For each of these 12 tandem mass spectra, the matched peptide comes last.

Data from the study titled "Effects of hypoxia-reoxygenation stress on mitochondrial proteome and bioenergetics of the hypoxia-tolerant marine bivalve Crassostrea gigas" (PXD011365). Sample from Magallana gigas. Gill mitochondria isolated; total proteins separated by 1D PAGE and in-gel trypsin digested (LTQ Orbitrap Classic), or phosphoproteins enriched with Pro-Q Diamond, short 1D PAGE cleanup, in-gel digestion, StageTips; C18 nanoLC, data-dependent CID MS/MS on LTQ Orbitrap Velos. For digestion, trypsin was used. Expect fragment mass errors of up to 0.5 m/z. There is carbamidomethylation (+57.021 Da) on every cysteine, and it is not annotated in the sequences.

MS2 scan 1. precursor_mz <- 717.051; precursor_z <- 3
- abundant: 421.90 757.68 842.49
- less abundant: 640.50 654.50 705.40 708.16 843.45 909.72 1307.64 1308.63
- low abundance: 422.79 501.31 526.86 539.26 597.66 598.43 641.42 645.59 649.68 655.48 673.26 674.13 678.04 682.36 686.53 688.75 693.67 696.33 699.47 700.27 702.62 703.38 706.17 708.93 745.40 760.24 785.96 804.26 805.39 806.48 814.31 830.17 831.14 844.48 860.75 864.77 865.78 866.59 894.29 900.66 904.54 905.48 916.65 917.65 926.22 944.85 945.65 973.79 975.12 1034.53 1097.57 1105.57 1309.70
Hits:
1) FLADDVHAIDPLPPFPASVK, 90%
Mods: none
Elemental formula: C102H153N23O28
Share of listed intensity explained: 42%
Species: Magallana gigas
Explained peaks: y8²⁺ 421.90; y8 842.49; b12 1307.64; b12²⁺ 654.50; b12 iso1 1308.63; y8 iso1 843.45; y17²⁺ 909.72; y18²⁺ 944.85; y7 745.40; b11²⁺ 597.66; y10²⁺ 526.86; b10 1097.57; y5 501.31

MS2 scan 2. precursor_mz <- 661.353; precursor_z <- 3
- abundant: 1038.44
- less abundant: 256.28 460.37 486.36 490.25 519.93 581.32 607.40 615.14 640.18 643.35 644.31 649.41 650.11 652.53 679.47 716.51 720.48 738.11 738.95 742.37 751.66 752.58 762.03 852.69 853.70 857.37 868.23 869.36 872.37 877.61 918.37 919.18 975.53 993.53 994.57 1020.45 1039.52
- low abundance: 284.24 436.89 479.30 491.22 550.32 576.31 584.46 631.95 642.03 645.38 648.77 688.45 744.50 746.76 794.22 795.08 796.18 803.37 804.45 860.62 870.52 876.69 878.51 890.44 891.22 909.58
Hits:
1) TQFIPSESVDGTLFSLLK, 99%
Mods: none
Elemental formula: C91H144N20O29
Share of listed intensity explained: 23%
Explained peaks: y5 607.40; b4 490.25; b9-H2O²⁺ 486.36; y9 993.53; b14²⁺ 762.03; y4 460.37; b11²⁺ or y11-H2O²⁺ 581.32; y9 iso1 994.57; y6 720.48; b8-H2O 872.37; b7 or y15²⁺ 803.37; b12²⁺ 631.95; b8 890.44; b4 iso1 491.22; b13²⁺ 688.45

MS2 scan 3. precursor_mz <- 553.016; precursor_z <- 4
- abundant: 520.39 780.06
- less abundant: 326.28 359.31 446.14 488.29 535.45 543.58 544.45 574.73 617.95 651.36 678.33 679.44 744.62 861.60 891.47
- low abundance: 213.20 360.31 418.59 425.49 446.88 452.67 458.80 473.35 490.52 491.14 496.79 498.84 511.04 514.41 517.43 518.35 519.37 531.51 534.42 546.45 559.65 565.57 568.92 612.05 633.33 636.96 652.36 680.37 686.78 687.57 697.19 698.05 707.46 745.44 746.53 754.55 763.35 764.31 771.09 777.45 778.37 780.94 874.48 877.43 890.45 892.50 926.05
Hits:
1) VHLTCGPEHQLTNAYEPSR, 90%
Mods: only the fixed ones
Elemental formula: C94H145N29O31S
Share of listed intensity explained: 51%
Explained peaks: b14²⁺ 780.06; b14³⁺ 520.39; b13²⁺ 744.62; y3 359.31; y4 488.29; y5 651.36; b16³⁺ 617.95; b15³⁺ 574.73; b15²⁺ 861.60; y5²⁺ 326.28; b12-H2O²⁺ 678.33; b11²⁺ 636.96; b12²⁺ 687.57; y5 iso1 652.36; y5-H2O 633.33; y3 iso1 360.31; b16²⁺ 926.05

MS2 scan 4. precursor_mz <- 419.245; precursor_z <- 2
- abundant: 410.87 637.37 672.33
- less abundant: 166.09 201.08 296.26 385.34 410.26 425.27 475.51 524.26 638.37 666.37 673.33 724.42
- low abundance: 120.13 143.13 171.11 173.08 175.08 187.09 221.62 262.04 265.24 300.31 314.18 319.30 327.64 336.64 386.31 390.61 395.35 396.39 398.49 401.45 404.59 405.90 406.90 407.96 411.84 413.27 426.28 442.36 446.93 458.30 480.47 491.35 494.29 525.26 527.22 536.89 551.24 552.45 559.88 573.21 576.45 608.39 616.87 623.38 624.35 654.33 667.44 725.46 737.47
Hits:
1) ISLVYSR, 99%
Mods: none
Elemental formula: C38H64N10O11
Share of listed intensity explained: 43%
Species: Magallana gigas
Explained peaks: y5 637.37; y4 524.26; precursor-H2O²⁺ 410.26; y3 425.27; y6 724.42; b2 201.08; b3-H2O 296.26; y5 iso1 638.37; y5²⁺ 319.30; b3 314.18; y4 iso1 525.26; y3 iso1 426.28; a2 173.08; y6 iso1 725.46; b5 576.45; b4 413.27; b4-H2O 395.35; y1 175.08

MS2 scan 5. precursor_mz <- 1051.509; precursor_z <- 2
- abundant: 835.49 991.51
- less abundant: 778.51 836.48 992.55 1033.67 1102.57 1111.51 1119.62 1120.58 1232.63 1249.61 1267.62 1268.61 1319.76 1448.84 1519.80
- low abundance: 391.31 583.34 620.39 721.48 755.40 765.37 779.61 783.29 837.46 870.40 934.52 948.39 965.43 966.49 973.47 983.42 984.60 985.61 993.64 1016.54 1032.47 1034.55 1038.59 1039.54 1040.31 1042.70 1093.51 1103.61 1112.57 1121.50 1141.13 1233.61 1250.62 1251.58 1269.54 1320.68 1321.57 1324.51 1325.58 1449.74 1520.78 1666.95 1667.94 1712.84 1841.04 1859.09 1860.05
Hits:
1) CGAFFAESIQGVGGTTQFPK, 99%
Mods: only the fixed ones
Elemental formula: C94H140N24O29S
Share of listed intensity explained: 81%
Explained peaks: y8 835.49; y10 991.51; y8 iso1 836.48; y11 1119.62; b12 1267.62; y13 1319.76; y10 iso1 992.55; y11 iso1 1120.58; b12 iso1 1268.61; b12-H2O 1249.61; y12 1232.63; y15 1519.80; y7 778.51; y11-NH3 1102.57; y14 1448.84; b10 1111.51; y9 934.52; b9 983.42; y13 iso1 1320.68; b9-H2O 965.43; b7-H2O 765.37; b7 783.29; y3 391.31; y12 iso1 1233.61; b10 iso1 1112.57; b9-H2O iso1 966.49; precursor-H2O²⁺ 1042.70; b13 1324.51; y11-NH3 iso1 1103.61; y16 1666.95; y15 iso1 1520.78; b10-H2O 1093.51; b13 iso1 1325.58; y6 721.48; b8 870.40; b9 iso1 984.60; y14 iso1 1449.74; y5 620.39; y16 iso1 1667.94; b5 583.34; b18-H2O 1841.04; a7 755.40; y7 iso1 779.61; y10-H2O 973.47

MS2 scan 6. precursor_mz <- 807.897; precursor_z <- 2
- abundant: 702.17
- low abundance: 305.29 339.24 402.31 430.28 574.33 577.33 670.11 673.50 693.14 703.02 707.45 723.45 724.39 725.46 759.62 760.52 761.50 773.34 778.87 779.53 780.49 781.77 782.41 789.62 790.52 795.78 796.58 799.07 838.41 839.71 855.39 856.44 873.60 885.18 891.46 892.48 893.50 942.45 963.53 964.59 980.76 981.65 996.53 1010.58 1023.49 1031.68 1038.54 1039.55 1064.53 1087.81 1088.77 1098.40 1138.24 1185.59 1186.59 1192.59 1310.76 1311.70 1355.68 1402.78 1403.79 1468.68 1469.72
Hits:
1) DSNIFFMSVNEALK, 99%
Mods: none
Elemental formula: C72H111N17O23S
Share of listed intensity explained: 31%
Explained peaks: y10 1185.59; y9 1038.54; y10 iso1 1186.59; y8 891.46; precursor-H2O²⁺ 799.07; y7 760.52; y9 iso1 1039.55; b7 855.39; y5 574.33; b13 1468.68; y6 673.50; y7 iso1 761.50; b6 724.39; b7-NH3 838.41; b4 430.28; b5 577.33; b8 942.45; b9-H2O 1023.49; b13 iso1 1469.72; b7 iso1 856.44; b6 iso1 725.46

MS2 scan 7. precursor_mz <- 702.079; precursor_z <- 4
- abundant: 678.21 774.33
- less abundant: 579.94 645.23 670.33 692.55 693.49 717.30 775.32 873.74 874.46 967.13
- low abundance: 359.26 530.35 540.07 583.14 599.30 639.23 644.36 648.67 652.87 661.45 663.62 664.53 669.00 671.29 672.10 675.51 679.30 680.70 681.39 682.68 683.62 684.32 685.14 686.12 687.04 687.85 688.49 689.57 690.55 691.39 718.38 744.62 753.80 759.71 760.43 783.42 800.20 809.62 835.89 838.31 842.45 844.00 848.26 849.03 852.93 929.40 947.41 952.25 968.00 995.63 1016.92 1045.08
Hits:
1) SPHRPNDDPNVFAAVEWVGPNSDER, 90%
Mods: none
Elemental formula: C121H177N37O41
Share of listed intensity explained: 45%
Explained peaks: b18³⁺ 678.21; y7 774.33; b17²⁺ 967.13; b17³⁺ 645.23; y8 or b16²⁺ 873.74; y6 717.30; y7 iso1 775.32; b19²⁺ 1045.08; y6 iso1 718.38; b15²⁺ 809.62; b18²⁺ 1016.92; y11²⁺ 644.36

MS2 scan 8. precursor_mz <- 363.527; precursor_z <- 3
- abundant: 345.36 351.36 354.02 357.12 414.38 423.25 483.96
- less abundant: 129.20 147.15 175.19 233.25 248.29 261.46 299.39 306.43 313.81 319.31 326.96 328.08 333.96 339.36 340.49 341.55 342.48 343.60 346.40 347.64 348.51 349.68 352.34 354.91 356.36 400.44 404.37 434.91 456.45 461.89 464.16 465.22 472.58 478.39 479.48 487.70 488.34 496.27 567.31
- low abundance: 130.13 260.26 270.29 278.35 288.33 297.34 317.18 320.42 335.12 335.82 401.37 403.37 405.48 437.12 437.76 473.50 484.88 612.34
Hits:
1) REHVAWYK, 85%
2) none of these, 15%
Mods: none
Elemental formula: C51H73N15O12
Share of listed intensity explained: 11%
Explained peaks: b3 423.25; y4 567.31; y3 496.27; y5²⁺ 333.96; y1 147.15; a1 or y1-H2O 129.20; b5²⁺ 297.34

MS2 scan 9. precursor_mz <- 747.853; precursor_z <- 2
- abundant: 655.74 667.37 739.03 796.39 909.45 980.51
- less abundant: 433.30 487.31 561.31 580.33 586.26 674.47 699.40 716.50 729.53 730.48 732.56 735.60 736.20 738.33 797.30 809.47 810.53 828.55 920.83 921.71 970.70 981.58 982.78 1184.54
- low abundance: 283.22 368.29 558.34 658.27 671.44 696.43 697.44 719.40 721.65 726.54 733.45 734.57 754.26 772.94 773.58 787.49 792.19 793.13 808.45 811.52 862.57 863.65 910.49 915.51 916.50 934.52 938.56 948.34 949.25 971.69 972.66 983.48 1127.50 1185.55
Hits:
1) YFGFALESFGSNR, 99%
Mods: none
Elemental formula: C70H95N17O20
Share of listed intensity explained: 43%
Species: Magallana gigas
Explained peaks: y7 796.39; y8 909.45; precursor-H2O²⁺ 739.03; y9 980.51; y6 667.37; y11 1184.54; b7 828.55; b6 699.40; y5 580.33; y4 433.30; y7 iso1 797.30; y9 iso1 981.58; b5 586.26; a4 487.31; y8 iso1 910.49; b8 915.51; a5 558.34; a2 283.22; y11 iso1 1185.55; y10 1127.50; b3 368.29

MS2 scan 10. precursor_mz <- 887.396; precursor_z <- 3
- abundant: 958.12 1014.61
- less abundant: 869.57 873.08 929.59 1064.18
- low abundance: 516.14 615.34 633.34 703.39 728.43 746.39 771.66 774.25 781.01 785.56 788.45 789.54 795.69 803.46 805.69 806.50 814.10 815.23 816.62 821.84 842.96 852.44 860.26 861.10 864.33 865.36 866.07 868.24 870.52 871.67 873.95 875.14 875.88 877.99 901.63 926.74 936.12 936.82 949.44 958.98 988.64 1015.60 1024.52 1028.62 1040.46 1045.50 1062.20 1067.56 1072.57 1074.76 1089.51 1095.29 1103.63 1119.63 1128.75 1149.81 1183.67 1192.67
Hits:
1) EFQEVIGIDYSQSFVDACEHMR, 90%
Mods: only the fixed ones
Elemental formula: C115H170N30O39S2
Share of listed intensity explained: 57%
Explained peaks: y16²⁺ 958.12; y17²⁺ 1014.61; y14²⁺ 873.08; y18²⁺ 1064.18; y15²⁺ or b16²⁺ 929.59; y19²⁺ 1128.75; y20-H2O³⁺ 789.54; b5-H2O 615.34; b4-H2O 516.14; y13²⁺ 815.23; b6 746.39; b5 633.34

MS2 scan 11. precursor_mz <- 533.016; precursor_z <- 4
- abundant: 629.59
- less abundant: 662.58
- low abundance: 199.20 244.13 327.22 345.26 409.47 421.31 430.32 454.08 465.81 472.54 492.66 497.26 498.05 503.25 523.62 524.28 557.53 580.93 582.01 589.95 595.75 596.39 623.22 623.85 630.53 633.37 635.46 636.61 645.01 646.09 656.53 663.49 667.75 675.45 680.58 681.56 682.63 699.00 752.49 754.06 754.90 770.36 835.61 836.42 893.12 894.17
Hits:
1) SGVTDYFAQDDIHALHLAR, 99%
Mods: none
Elemental formula: C94H141N27O30
Share of listed intensity explained: 72%
Explained peaks: y16³⁺ 629.59; y17³⁺ 662.58; y12²⁺ or y6 680.58; y15³⁺ 595.75; y14³⁺ 557.53; y11²⁺ 645.01; y13²⁺ 754.06; y10²⁺ 580.93; y14²⁺ 835.61; y13³⁺ 503.25; y12³⁺ 454.08; b6 623.22; y9²⁺ 523.62; b3 244.13; b7 770.36; y15²⁺ 893.12

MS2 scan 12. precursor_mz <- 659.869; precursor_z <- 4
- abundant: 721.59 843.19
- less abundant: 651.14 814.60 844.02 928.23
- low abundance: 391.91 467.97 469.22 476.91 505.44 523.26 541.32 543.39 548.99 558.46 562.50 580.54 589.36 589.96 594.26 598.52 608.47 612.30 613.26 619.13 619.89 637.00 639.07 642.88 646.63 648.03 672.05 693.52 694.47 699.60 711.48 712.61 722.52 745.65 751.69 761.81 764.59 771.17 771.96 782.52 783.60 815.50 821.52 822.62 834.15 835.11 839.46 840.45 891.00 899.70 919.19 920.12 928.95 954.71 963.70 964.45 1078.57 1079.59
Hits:
1) LGTLGVAVAGLGSVVNLALYNVEGGHR, 99%
Mods: none
Elemental formula: C117H194N34O35
Share of listed intensity explained: 61%
Explained peaks: y16²⁺ 843.19; y13²⁺ 721.59; y15²⁺ 814.60; y18²⁺ 928.23; y14²⁺ 771.17; y16-H2O²⁺ 834.15; y19³⁺ 642.88; b10 839.46; y18-H2O²⁺ 919.19; y21³⁺ 699.60; y12²⁺ 672.05; b14-H2O²⁺ 589.36; b8-H2O or y21-H2O³⁺ 693.52; b11²⁺ 476.91; b6 541.32; b10 iso1 840.45; b10-H2O 821.52; y19²⁺ 963.70; b8 711.48; b7 612.30; b10-H2O iso1 822.62; b9 782.52; b8 iso1 712.61